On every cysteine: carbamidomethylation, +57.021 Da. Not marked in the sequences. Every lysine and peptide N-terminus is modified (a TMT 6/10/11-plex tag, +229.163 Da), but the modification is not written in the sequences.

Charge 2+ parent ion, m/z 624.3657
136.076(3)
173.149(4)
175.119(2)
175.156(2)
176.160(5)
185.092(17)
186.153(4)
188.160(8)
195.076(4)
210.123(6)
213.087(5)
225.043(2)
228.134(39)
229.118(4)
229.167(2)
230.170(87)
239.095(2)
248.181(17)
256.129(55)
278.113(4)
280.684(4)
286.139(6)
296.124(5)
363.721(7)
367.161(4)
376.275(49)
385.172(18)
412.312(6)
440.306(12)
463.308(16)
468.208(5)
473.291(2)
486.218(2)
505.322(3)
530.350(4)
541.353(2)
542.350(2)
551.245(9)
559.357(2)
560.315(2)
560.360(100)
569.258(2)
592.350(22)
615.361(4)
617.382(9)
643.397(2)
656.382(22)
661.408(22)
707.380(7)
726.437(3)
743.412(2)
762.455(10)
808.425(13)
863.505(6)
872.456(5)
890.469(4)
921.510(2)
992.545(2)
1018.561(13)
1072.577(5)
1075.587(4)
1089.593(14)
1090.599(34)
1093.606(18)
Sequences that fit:
#1 PLTDSEK	secure, 99%
Chemical formula: C49[13C]8H96N10[15N]2O18; Explained intensity: 31%; Bonds covered: 6 of 6; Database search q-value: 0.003; Measured neutral mass: 1246.717 Da
Fragment annotation:
m/z 230.170: cleaved tag
m/z 376.275: y1
m/z 412.312: a2
m/z 440.306: b2
m/z 505.322: y2
m/z 541.353: b3
m/z 592.350: y3
m/z 615.361: precursor-H2O++
m/z 656.382: b4
m/z 707.380: y4
m/z 743.412: b5
m/z 808.425: y5
m/z 872.456: b6
m/z 921.510: y6

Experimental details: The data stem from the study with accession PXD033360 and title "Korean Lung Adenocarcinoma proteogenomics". The sample was taken from Homo sapiens. Sample details: material: lung tissue; clinical group: never-smoker lung adenocarcinoma without EGFR or ALK alteration; extract: tryptic peptides, high-pH reversed-phase fraction, global proteome; fraction: 14. Digested with trypsin. Acquisition details: instrument Q Exactive, fragmentation HCD.